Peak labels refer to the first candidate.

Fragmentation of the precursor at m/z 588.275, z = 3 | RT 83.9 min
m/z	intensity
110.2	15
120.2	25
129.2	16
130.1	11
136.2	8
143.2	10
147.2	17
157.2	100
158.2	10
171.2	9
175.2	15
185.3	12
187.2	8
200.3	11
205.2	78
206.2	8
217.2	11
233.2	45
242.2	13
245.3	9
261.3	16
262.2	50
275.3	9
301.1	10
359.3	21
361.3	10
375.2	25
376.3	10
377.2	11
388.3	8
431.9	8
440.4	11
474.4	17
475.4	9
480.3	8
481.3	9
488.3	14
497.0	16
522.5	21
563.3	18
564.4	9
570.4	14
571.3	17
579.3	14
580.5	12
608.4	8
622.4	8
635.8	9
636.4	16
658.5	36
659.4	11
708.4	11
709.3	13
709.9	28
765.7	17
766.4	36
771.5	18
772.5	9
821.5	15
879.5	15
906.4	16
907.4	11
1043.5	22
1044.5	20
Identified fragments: 147.2 (y1+ +K) | 262.2 (y2+ +D) | 377.2 (y3+ +D) | 563.3 (y4+ +W) | 906.4 (y7+ +DLD) | 1043.5 (y8+ +H) | 522.5 (y8++) | 635.8 (y10++ +NI) | 709.3 (y11++ +F) | 233.2 (b2+ +TM) | 129.2 (y1-H2O+) | 205.2 (a2+) | 110.2 (Imm-H) | 120.2 (Imm-F) | 564.4 (y4+ isotope) | 907.4 (y7+ isotope)
Hits:
1) TMLFNIHDLDWDDK: 99%
Formula: C79H115N19O25S
Calculated mass: 1761.8032 Da
Explained intensity: 34%
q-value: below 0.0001
Observed mass: 1761.803 Da
Stretches of unproven order: T1-M2, N5-I6, D8-D10

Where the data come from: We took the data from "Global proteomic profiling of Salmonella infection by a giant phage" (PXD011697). The sample analysed here came from Salmonella phage SPN3US. Sample conditions: material: cells; medium: M9CA medium with glucose. Protease for the digest: trypsin. What were the spectra measured on? Orbitrap Fusion Lumos. Fragment tolerance: 0.5 m/z.